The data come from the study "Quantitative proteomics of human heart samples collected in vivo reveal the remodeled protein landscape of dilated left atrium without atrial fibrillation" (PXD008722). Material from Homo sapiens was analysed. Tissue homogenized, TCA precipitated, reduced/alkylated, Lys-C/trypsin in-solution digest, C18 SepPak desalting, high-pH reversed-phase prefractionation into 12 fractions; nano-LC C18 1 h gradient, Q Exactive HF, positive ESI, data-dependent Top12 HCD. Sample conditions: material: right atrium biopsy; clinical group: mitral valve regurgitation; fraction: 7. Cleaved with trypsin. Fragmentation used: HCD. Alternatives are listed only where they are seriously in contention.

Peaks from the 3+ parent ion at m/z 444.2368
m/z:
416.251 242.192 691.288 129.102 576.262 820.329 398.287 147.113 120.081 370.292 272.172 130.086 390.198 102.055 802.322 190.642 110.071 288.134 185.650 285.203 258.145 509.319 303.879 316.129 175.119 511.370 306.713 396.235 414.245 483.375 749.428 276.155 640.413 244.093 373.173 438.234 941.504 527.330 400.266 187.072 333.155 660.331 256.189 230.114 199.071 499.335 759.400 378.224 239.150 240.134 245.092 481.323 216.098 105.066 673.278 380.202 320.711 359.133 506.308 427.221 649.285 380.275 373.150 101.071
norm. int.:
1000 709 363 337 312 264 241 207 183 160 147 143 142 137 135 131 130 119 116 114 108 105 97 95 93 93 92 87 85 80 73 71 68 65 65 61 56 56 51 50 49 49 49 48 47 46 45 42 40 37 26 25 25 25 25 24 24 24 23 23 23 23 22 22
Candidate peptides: {"RKIIEN(deam)GENEK": "confident, 99%"}
Modifications: deamidation on N6 | Formula: C55H95N17O21 | Explained intensity: 46% | Bond coverage: 8 of 10 | Stretches of unproven order: R1-K2, G7-E8
Fragment assignments: 102.06 (immonium E), 129.10 (y1-H2O), 130.09 (y1-NH3), 147.11 (y1), 190.64 (b3-H2O++), 256.19 (b4++), 258.15 (y2-H2O), 276.16 (y2), 285.20 (b2), 320.71 (b5++), 370.29 (a3), 373.17 (y3-NH3), 378.22 (b6++), 380.28 (b3-H2O), 390.20 (y3), 398.29 (b3), 438.23 (prec-H2O+++), 483.38 (a4), 511.37 (b4), 576.26 (y5), 640.41 (b5), 673.28 (y6-H2O), 691.29 (y6), 802.32 (y7-H2O), 820.33 (y7), 941.50 (b8)